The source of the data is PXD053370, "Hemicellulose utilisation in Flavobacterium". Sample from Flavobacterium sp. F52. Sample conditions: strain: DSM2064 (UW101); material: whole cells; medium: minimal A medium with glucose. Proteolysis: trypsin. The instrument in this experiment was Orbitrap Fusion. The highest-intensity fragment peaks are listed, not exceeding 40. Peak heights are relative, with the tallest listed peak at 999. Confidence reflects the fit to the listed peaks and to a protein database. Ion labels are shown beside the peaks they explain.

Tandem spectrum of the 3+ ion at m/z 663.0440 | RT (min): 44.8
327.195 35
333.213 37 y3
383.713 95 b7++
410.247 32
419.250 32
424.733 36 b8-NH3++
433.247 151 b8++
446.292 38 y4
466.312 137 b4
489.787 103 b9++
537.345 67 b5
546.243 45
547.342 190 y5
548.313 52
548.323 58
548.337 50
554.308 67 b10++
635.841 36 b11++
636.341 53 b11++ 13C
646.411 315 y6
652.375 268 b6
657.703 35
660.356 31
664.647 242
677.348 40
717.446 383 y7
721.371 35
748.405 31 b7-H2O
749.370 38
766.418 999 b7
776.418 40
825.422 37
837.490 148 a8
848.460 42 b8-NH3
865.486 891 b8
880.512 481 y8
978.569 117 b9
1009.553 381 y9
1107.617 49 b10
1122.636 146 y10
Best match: RIPVADNVIEYAVTLVSK
Probability correct: 0.99
PTMs: none
Molecular formula: C90H151N23O27
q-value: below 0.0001
Order not fixed by the main ion series: R1-V4, V16-K18